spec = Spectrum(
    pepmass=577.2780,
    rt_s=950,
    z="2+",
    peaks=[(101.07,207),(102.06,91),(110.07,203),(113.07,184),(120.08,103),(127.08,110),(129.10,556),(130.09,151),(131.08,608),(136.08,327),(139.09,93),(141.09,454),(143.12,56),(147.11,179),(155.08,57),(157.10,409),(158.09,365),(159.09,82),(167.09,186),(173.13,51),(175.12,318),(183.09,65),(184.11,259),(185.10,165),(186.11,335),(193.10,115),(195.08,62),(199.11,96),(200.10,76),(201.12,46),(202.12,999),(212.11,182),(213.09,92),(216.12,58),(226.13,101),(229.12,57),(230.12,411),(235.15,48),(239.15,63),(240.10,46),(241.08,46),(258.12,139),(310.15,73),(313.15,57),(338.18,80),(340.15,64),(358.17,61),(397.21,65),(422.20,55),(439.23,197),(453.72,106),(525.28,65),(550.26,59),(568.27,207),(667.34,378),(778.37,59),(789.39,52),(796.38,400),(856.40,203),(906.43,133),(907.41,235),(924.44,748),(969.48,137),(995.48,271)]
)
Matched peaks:
y1	175.12
y2	338.18
y3	439.23
y4	568.27
y5	667.34
y6	796.38
y7	924.44
y8	995.48
b3	358.17
y1-NH3	158.09
y3-NH3	422.20
y4-H2O	550.26
y6-H2O	778.37
y7-H2O	906.43
y7-NH3	907.41
y7-H2O^2+	453.72
a1	131.08
a2	202.12
int(AQ)	200.10
int(EV-CO)	201.12
int(EV)	229.12
Q immonium	101.07
E immonium	102.06
Y immonium	136.08
Best match: (cam)-TAQEVETYR (0.80)
Precursor neutral mass: 1152.541 Da

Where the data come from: The sample was obtained from Homo sapiens. Sample conditions: strain: U2OS; material: cells; genotype: stable expression of 3xFlag-tagged C3orf33; treatment: anti-Flag affinity purification; medium: DMEM high glucose with 10% FBS; extract: anti-Flag bead eluate (3xFlag peptide competition). Enzymatic digestion was performed using trypsin. The measurements were made on Q Exactive.